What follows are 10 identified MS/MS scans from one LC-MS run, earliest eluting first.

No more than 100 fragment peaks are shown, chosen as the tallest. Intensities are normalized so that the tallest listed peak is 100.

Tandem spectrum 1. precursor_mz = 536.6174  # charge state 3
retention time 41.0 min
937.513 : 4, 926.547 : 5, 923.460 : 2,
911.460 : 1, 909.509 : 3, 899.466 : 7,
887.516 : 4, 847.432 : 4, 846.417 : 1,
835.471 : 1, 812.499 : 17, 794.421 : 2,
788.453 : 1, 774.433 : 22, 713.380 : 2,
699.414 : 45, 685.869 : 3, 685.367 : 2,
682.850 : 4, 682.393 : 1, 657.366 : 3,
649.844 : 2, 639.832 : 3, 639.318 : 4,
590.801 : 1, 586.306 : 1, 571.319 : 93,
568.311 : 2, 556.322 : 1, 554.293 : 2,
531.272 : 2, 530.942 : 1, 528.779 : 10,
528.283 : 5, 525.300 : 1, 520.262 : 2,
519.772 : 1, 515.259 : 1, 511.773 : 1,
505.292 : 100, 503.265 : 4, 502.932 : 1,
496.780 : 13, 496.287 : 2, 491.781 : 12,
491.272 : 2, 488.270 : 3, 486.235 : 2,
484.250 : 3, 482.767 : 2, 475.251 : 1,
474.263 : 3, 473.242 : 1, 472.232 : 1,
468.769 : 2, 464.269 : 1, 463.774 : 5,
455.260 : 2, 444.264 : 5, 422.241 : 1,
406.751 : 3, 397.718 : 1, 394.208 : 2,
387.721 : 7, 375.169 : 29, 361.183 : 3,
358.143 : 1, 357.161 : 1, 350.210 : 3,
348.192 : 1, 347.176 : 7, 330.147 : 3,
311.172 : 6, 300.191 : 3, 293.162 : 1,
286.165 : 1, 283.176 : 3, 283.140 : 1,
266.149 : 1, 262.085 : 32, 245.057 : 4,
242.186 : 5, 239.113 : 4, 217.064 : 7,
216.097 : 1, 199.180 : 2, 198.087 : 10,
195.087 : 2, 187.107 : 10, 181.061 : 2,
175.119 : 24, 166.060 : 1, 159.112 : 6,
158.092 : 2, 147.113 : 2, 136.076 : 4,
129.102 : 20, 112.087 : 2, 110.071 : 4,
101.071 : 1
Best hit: THAYLVEHTNAPVR
Confidence in the match: good
Theoretical neutral mass: 1606.8216 Da
Mass error: +5.5 ppm
Matched intensity: 10%
Peak annotations: 175.119 [y1] | 556.322 [y5] | 657.366 [y6] | 794.421 [y7] | 397.718 [y7^2] | 923.460 [y8] | 511.773 [y9^2] | 568.311 [y10^2] | 649.844 [y11^2] | 502.932 [y13^3] | 239.113 [b2] | 586.306 [b5] | 685.367 [b6] | 158.092 [y1-17] | 503.265 [y9-17^2] | 530.942 [prec-17^3] | 110.071 [imm(H)] | 112.087 [imm(R-17)] | 136.076 [imm(Y)] | 531.272 [prec-17^3 isotope]
Likely co-fragmented peptide: M[Oxidation]NIKPLADR (2+, m/z 537.29): 262.085 [b2] | 361.183 [y3] | 375.169 [b3] | 474.263 [y4] | 571.319 [y5] | 699.414 [y6] | 812.499 [y7] | 899.466 [b8]

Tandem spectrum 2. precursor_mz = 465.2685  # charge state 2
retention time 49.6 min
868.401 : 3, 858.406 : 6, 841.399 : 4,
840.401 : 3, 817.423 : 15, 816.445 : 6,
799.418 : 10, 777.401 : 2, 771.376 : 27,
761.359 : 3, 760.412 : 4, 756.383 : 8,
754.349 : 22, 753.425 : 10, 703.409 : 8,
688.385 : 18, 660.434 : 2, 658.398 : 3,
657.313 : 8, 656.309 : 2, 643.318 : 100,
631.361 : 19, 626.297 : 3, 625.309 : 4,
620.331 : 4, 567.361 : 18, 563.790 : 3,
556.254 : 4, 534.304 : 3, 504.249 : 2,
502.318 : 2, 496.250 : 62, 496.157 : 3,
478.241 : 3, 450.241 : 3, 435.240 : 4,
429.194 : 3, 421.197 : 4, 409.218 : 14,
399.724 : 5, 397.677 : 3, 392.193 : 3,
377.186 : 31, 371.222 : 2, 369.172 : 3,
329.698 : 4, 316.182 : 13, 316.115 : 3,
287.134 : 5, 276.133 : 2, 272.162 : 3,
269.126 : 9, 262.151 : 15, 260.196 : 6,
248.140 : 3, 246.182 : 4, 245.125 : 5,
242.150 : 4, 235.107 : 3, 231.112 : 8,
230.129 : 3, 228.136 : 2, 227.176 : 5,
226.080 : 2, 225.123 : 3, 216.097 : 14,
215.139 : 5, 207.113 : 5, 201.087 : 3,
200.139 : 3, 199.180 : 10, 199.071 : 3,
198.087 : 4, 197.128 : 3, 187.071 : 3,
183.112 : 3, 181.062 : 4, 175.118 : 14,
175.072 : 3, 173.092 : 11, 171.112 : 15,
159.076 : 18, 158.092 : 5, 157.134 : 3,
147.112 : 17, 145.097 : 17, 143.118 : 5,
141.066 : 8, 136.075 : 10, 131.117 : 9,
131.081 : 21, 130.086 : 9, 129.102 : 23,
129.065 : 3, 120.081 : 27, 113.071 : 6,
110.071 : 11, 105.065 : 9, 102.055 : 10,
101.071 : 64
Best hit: LQGEEILK
Confidence in the match: good
Theoretical neutral mass: 928.5229 Da
Mass error: -0.5 ppm
Matched intensity: 22%
Peak annotations: 147.112 [y1] | 260.196 [y2] | 502.318 [y4] | 631.361 [y5] | 316.182 [y5^2] | 688.385 [y6] | 816.445 [y7] | 242.150 [b2] | 129.102 [y1-18] | 130.086 [y1-17] | 799.418 [y7-17] | 399.724 [y7-18^2] | 225.123 [b2-17] | 101.071 [imm(Q)] | 102.055 [imm(E)]
Likely co-fragmented peptide: ASQFSFSR (2+, m/z 465.23): 159.076 [b2] | 175.118 [y1] | 262.151 [y2] | 287.134 [b3] | 409.218 [y3] | 496.250 [y4] | 643.318 [y5] | 771.376 [y6] | 858.406 [y7]

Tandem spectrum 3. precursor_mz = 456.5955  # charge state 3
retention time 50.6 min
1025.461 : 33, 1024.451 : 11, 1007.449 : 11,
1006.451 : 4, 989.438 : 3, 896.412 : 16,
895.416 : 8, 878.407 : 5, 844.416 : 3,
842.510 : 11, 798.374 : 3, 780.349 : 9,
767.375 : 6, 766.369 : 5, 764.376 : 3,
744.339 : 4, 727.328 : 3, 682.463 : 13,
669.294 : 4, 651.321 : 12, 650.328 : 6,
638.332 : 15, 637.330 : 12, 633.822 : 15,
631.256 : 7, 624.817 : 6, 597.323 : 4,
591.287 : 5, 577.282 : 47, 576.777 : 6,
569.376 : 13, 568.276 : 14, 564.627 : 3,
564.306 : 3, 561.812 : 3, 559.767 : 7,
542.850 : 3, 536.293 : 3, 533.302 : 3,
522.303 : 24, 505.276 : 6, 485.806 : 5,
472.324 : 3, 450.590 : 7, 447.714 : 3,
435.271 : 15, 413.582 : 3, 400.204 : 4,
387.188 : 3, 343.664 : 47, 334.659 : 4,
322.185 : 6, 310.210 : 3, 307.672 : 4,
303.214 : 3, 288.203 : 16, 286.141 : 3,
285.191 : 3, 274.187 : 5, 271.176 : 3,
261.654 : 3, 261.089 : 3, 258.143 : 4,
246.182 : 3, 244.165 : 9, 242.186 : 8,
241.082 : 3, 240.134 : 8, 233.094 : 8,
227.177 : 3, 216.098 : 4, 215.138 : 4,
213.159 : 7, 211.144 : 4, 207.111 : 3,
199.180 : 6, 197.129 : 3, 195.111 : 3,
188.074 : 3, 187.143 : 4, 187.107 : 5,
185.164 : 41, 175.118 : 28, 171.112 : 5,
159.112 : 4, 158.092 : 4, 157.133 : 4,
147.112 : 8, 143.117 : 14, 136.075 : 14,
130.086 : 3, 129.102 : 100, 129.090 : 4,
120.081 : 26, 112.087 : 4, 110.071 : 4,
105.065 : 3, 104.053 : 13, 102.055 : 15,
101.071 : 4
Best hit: ERREDIPLLAR
Confidence in the match: firm
Theoretical neutral mass: 1366.7681 Da
Mass error: -2.5 ppm
Matched intensity: 18%
Peak annotations: 175.118 [y1] | 472.324 [y4] | 569.376 [y5] | 285.191 [y5^2] | 682.463 [y6] | 413.582 [y10^3] | 343.664 [b5^2] | 400.204 [b6^2] | 505.276 [b8^2] | 561.812 [b9^2] | 158.092 [y1-17] | 533.302 [y9-17^2] | 669.294 [b5-17] | 334.659 [b5-18^2] | 102.055 [a1] | 450.590 [prec-18^3] | 112.087 [imm(R-17)]
Likely co-fragmented peptide: VIKEEEDSFLR (3+, m/z 455.57): 213.159 [b2] | 288.203 [y2] | 435.271 [y3] | 522.303 [y4] | 637.330 [y5] | 766.369 [y6] | 895.416 [y7] | 1024.451 [y8]

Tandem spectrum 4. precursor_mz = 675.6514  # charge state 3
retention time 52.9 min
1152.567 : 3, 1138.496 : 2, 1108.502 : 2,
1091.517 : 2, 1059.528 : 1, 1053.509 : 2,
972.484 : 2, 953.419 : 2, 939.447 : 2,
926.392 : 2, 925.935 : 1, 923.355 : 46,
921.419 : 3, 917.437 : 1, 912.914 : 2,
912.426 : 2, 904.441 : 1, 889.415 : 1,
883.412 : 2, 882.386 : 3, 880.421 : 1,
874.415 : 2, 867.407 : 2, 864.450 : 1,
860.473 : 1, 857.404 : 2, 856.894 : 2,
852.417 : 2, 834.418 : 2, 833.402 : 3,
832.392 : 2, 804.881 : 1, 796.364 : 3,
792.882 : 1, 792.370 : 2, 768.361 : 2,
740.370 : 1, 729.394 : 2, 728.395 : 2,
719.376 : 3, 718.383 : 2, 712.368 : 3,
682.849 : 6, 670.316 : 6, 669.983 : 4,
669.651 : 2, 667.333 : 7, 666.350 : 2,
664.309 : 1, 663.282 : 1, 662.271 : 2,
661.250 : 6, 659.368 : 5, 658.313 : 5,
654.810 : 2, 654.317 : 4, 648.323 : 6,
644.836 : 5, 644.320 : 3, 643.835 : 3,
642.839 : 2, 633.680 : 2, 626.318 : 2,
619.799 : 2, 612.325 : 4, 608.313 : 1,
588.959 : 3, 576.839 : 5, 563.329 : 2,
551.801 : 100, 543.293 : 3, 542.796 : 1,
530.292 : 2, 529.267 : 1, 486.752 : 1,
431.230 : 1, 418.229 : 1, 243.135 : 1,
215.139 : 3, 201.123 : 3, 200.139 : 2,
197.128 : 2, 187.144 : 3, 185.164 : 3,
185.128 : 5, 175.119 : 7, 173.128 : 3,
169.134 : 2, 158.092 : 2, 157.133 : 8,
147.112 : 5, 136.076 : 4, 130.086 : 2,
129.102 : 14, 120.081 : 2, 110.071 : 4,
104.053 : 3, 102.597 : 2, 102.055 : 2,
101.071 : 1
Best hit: MEREDFDIRDNQLTSR
Confidence in the match: good
Theoretical neutral mass: 2023.9382 Da
Mass error: -2.9 ppm
Matched intensity: 53%
Peak annotations: 175.119 [y1] | 718.383 [y6] | 833.402 [y7] | 551.801 [y9^2] | 682.849 [y11^2] | 740.370 [y12^2] | 804.881 [y13^2] | 588.959 [y14^3] | 661.250 [b5] | 923.355 [b7] | 158.092 [y1-17] | 972.484 [y8-17] | 486.752 [y8-17^2] | 542.796 [y9-18^2] | 543.293 [y9-17^2] | 796.364 [y13-17^2] | 874.415 [y14-17^2] | 669.651 [prec-18^3] | 669.983 [prec-17^3] | 187.144 [int. LT-28] | 197.128 [int. LT-18] | 215.139 [int. LT] | 101.071 [imm(Q)] | 102.055 [imm(E)] | 104.053 [imm(M)] | 120.081 [imm(F)] | 670.316 [prec-17^3 isotope]

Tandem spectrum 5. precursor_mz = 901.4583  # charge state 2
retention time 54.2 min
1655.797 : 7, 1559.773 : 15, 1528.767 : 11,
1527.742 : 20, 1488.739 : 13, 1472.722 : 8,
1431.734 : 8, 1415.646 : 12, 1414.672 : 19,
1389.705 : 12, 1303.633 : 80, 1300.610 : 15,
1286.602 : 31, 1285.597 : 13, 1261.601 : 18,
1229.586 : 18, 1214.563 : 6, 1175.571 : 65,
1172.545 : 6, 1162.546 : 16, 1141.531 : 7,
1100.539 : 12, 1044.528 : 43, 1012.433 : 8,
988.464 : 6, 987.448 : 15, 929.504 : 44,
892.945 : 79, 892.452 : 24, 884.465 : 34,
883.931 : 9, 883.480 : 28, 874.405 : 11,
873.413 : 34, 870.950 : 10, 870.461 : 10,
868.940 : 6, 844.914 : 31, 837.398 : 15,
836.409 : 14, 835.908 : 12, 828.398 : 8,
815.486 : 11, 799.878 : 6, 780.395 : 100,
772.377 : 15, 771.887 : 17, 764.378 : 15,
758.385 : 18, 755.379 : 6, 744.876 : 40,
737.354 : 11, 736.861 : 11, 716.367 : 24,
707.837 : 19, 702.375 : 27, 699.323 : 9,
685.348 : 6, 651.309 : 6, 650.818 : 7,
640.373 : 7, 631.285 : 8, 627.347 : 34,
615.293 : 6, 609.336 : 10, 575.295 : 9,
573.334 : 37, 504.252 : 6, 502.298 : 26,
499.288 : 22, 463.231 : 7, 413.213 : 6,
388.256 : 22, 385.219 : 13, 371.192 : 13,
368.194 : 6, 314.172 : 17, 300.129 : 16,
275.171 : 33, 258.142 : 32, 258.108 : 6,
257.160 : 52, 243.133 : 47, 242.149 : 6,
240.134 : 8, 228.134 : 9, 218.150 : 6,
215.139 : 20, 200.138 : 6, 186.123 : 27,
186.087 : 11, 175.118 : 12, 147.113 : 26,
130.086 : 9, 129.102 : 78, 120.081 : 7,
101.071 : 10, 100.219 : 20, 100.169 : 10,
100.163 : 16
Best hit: IEAGKQMDNLEANLQK
Confidence in the match: firm
Theoretical neutral mass: 1800.9040 Da
Mass error: -1.1 ppm
Matched intensity: 77%
Peak annotations: 147.113 [y1] | 275.171 [y2] | 388.256 [y3] | 502.298 [y4] | 573.334 [y5] | 702.375 [y6] | 929.504 [y8] | 1044.528 [y9] | 1175.571 [y10] | 1303.633 [y11] | 1431.734 [y12] | 716.367 [y12^2] | 1488.739 [y13] | 744.876 [y13^2] | 1559.773 [y14] | 780.395 [y14^2] | 844.914 [y15^2] | 243.133 [b2] | 314.172 [b3] | 371.192 [b4] | 499.288 [b5] | 627.347 [b6] | 758.385 [b7] | 873.413 [b8] | 987.448 [b9] | 1100.539 [b10] | 1229.586 [b11] | 615.293 [b11^2] | 1300.610 [b12] | 650.818 [b12^2] | 1414.672 [b13] | 707.837 [b13^2] | 1527.742 [b14] | 764.378 [b14^2] | 1655.797 [b15] | 828.398 [b15^2] | 129.102 [y1-18] | 130.086 [y1-17] | 257.160 [y2-18] | 258.142 [y2-17] | 685.348 [y6-17] | 1286.602 [y11-17] | 771.887 [y14-17^2] | 835.908 [y15-18^2] | 836.409 [y15-17^2] | 609.336 [b6-18] | 699.323 [b13-17^2] | 755.379 [b14-18^2] | 215.139 [a2] | 892.452 [prec-18^2] | 892.945 [prec-17^2] | 186.087 [int. AN] | 186.123 [int. GK] | 200.138 [int. NL-28] | 228.134 [int. NL] | 242.149 [int. LQ] | 258.108 [int. EAG] | 385.219 [int. AGKQ] | 101.071 [imm(Q)]

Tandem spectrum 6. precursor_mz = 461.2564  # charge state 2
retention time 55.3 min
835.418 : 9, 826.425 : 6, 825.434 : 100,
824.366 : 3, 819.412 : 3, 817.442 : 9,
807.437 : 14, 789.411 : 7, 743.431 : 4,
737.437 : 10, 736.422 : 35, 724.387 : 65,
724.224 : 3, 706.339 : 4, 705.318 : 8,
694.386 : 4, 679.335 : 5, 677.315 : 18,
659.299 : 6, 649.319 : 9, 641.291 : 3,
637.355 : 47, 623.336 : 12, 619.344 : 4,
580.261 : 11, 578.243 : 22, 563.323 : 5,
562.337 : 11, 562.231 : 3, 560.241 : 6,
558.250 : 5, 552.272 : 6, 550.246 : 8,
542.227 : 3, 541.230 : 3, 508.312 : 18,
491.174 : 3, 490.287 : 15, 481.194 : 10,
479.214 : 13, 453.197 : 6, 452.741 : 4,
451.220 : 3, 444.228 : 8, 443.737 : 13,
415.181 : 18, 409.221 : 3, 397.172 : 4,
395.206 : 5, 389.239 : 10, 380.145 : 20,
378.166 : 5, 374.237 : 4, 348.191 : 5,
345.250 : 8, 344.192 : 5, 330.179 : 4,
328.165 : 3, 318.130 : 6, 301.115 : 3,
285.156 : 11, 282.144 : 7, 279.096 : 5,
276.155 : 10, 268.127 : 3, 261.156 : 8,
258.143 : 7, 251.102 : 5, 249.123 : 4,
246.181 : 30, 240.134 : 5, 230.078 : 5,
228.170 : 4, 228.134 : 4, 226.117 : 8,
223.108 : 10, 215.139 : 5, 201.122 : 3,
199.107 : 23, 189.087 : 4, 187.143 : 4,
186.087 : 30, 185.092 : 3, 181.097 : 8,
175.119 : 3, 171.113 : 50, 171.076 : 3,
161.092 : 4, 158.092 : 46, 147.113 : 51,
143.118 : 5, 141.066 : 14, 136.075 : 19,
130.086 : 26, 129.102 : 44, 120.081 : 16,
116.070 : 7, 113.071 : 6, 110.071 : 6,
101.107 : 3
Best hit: NAVFTLEK
Confidence in the match: firm
Theoretical neutral mass: 920.4967 Da
Mass error: +1.6 ppm
Matched intensity: 32%
Peak annotations: 147.113 [y1] | 276.155 [y2] | 389.239 [y3] | 490.287 [y4] | 637.355 [y5] | 736.422 [y6] | 186.087 [b2] | 285.156 [b3] | 129.102 [y1-18] | 130.086 [y1-17] | 258.143 [y2-18] | 619.344 [y5-18] | 268.127 [b3-17] | 158.092 [a2] | 452.741 [prec-17^2] | 330.179 [int. VFT-18] | 348.191 [int. VFT] | 101.107 [imm(K)] | 120.081 [imm(F)]
Likely co-fragmented peptide: DNAKEFISTLNK (3+, m/z 460.58): 230.078 [b2] | 261.156 [y2] | 301.115 [b3] | 374.237 [y3] | 558.250 [b5] | 705.318 [b6]

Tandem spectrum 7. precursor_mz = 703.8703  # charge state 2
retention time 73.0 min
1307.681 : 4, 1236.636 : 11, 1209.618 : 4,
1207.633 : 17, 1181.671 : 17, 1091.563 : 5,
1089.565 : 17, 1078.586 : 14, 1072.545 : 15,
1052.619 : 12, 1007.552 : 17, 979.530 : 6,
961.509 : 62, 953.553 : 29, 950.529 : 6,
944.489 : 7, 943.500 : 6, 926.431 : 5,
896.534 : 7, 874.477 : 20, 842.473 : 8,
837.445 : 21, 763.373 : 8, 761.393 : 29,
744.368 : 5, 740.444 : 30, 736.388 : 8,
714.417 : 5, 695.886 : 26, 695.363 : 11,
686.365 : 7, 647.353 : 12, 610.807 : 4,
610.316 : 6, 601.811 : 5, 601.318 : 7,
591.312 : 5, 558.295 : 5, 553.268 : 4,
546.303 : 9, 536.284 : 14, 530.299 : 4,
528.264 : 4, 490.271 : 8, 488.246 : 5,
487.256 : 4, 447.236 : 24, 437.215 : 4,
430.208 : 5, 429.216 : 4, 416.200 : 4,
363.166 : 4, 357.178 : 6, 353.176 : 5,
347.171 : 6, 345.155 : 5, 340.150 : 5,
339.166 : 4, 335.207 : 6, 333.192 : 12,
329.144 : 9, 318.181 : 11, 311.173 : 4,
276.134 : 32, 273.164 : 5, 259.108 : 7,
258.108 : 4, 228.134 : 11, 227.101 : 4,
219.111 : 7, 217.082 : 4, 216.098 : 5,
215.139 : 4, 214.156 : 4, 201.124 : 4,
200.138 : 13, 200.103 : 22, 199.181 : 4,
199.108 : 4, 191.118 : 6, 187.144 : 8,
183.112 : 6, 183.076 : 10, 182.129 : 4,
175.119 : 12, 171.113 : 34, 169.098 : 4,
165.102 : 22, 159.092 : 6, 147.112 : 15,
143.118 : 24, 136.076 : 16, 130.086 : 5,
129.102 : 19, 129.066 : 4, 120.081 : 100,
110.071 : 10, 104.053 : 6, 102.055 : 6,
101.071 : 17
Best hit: VAFQSINTVNWK
Confidence in the match: good
Theoretical neutral mass: 1405.7354 Da
Mass error: -6.6 ppm
Matched intensity: 53%
Peak annotations: 147.112 [y1] | 333.192 [y2] | 447.236 [y3] | 546.303 [y4] | 647.353 [y5] | 761.393 [y6] | 874.477 [y7] | 961.509 [y8] | 1089.565 [y9] | 1236.636 [y10] | 1307.681 [y11] | 171.113 [b2] | 318.181 [b3] | 129.102 [y1-18] | 130.086 [y1-17] | 430.208 [y3-17] | 744.368 [y6-17] | 944.489 [y8-17] | 1072.545 [y9-17] | 536.284 [y9-18^2] | 429.216 [b4-17] | 143.118 [a2] | 695.363 [prec-17^2] | 183.112 [int. SI-18] | 191.118 [int. AF-28] | 200.138 [int. IN-28] | 201.124 [int. SI] | 216.098 [int. QS] | 219.111 [int. AF] | 228.134 [int. IN] | 276.134 [int. FQ] | 345.155 [int. FQS-18] | 347.171 [int. AFQ] | 363.166 [int. FQS] | 101.071 [imm(Q)] | 120.081 [imm(F)] | 159.092 [imm(W)]

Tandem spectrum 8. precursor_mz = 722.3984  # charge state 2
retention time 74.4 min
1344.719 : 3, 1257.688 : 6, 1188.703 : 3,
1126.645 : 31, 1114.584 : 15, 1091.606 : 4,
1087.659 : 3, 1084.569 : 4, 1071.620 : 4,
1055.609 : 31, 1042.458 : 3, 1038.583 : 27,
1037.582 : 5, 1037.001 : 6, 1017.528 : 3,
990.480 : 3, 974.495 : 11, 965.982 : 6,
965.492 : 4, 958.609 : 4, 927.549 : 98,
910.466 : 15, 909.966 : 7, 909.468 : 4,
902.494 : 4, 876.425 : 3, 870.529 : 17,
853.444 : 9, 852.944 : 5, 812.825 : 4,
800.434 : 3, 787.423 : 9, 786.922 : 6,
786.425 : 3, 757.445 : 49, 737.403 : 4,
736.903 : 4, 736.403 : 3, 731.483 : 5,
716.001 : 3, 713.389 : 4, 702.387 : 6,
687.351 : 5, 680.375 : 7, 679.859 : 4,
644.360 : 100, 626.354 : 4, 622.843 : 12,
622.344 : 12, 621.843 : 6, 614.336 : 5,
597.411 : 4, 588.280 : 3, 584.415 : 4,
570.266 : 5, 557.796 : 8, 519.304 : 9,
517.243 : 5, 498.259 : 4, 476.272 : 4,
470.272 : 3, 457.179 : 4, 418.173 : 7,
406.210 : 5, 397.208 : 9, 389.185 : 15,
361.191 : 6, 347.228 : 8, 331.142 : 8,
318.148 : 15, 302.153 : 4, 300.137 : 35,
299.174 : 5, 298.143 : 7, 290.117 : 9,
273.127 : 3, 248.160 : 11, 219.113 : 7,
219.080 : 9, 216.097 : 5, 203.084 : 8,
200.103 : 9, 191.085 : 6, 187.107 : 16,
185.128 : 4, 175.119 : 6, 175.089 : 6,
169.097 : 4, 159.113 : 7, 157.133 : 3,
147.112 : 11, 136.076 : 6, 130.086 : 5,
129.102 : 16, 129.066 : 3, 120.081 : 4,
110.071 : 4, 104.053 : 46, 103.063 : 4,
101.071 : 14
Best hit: VSMAQGLLPAEVTK
Confidence in the match: firm
Theoretical neutral mass: 1442.7803 Da
Mass error: +1.3 ppm
Matched intensity: 68%
Peak annotations: 147.112 [y1] | 248.160 [y2] | 347.228 [y3] | 476.272 [y4] | 644.360 [y6] | 757.445 [y7] | 870.529 [y8] | 927.549 [y9] | 1055.609 [y10] | 1126.645 [y11] | 1257.688 [y12] | 1344.719 [y13] | 187.107 [b2] | 318.148 [b3] | 389.185 [b4] | 517.243 [b5] | 687.351 [b7] | 800.434 [b8] | 129.102 [y1-18] | 130.086 [y1-17] | 626.354 [y6-18] | 1038.583 [y10-17] | 519.304 [y10-18^2] | 169.097 [b2-18] | 300.137 [b3-18] | 159.113 [a2] | 361.191 [a4] | 713.389 [prec-18^2] | 175.089 [int. MA-28] | 191.085 [int. SM-28] | 200.103 [int. AQ] | 203.084 [int. MA] | 219.080 [int. SM] | 290.117 [int. SMA] | 299.174 [int. QGL] | 331.142 [int. MAQ] | 397.208 [int. PAEV] | 418.173 [int. SMAQ] | 498.259 [int. PAEVT] | 101.071 [imm(Q)] | 104.053 [imm(M)]

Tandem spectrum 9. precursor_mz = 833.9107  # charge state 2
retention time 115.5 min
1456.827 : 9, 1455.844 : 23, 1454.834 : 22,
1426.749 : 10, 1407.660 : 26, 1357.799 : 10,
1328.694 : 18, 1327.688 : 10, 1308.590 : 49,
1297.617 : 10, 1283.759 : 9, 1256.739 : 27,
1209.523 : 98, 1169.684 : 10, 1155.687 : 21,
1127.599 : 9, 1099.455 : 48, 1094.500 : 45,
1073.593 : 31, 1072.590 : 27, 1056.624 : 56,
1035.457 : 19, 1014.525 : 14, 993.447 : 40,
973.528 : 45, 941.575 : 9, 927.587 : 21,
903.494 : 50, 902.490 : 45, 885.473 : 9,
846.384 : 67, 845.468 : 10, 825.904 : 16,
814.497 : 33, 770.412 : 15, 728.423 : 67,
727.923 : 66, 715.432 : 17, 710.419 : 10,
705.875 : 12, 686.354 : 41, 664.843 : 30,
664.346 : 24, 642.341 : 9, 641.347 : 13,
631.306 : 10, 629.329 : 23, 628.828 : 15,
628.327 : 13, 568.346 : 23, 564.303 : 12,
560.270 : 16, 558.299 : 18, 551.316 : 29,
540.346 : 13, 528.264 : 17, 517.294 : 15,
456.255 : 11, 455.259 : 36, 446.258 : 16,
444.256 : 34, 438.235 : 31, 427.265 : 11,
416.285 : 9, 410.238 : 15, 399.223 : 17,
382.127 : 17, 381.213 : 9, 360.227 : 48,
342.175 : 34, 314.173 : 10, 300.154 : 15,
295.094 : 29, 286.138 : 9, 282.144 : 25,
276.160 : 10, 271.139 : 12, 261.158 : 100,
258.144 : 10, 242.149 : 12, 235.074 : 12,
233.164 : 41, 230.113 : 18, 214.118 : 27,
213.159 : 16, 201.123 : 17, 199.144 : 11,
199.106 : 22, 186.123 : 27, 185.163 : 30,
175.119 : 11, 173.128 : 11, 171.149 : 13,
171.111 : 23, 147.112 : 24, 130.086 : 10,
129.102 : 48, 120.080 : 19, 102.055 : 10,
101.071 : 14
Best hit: NVGALLPLSFDASSM[Oxidation]E
Confidence in the match: good
Theoretical neutral mass: 1665.7920 Da
Mass error: +8.9 ppm
Matched intensity: 17%
Peak annotations: 295.094 [y2] | 382.127 [y3] | 1099.455 [y10] | 214.118 [b2] | 271.139 [b3] | 342.175 [b4] | 455.259 [b5] | 568.346 [b6] | 1127.599 [b11] | 1035.457 [y10-64] | 438.235 [b5-17] | 551.316 [b6-17] | 186.123 [a2] | 427.265 [a5] | 540.346 [a6] | 102.055 [imm(E)] | 120.080 [imm(F)]
Likely co-fragmented peptide: LFVVDTFC[Carbamidomethyl]GANPATR (2+, m/z 834.41): 175.119 [y1] | 261.158 [b2] | 360.227 [b3] | 444.256 [y4] | 558.299 [y5] | 686.354 [y7] | 846.384 [y8] | 993.447 [y9] | 1094.500 [y10] | 1209.523 [y11] | 1308.590 [y12] | 1407.660 [y13]

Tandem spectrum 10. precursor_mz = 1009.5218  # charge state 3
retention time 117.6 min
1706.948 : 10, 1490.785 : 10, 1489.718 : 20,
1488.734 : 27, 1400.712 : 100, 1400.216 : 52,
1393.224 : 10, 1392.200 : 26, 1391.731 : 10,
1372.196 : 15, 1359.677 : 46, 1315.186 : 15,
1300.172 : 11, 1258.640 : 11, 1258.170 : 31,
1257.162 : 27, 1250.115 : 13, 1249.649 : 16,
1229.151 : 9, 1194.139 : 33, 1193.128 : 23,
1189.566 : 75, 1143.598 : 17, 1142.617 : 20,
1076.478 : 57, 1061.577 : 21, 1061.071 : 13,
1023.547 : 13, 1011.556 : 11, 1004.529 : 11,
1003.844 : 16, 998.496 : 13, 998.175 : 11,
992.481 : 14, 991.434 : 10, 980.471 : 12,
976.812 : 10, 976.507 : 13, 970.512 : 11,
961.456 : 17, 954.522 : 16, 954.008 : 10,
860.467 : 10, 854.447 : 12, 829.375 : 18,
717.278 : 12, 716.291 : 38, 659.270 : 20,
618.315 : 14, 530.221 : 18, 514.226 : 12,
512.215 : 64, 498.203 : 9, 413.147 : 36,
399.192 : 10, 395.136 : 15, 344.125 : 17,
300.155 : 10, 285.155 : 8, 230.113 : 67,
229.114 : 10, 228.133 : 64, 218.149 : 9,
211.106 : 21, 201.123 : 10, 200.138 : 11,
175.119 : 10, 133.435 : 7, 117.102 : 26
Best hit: VQGNDGATYTLTVAANGKELYANGTSLVAK
Confidence in the match: good
Theoretical neutral mass: 3025.5356 Da
Mass error: +2.6 ppm
Matched intensity: 35%
Peak annotations: 218.149 [y2] | 860.467 [y9] | 1023.547 [y10] | 954.008 [y19^2] | 1061.071 [y21^2] | 1142.617 [y22^2] | 1193.128 [y23^2] | 1257.162 [y25^2] | 1400.216 [y28^2] | 228.133 [b2] | 285.155 [b3] | 399.192 [b4] | 514.226 [b5] | 201.123 [y2-17] | 211.106 [b2-17] | 200.138 [a2] | 1003.844 [prec-17^3] | 230.113 [int. GAT] | 1061.577 [y21^2 isotope] | 1400.712 [y28^2 isotope]

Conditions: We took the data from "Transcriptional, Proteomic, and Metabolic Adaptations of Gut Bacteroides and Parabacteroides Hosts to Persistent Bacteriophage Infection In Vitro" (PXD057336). Proteins were cut into peptides with trypsin. Instrument: Orbitrap Exploris 480 (fragmentation by HCD).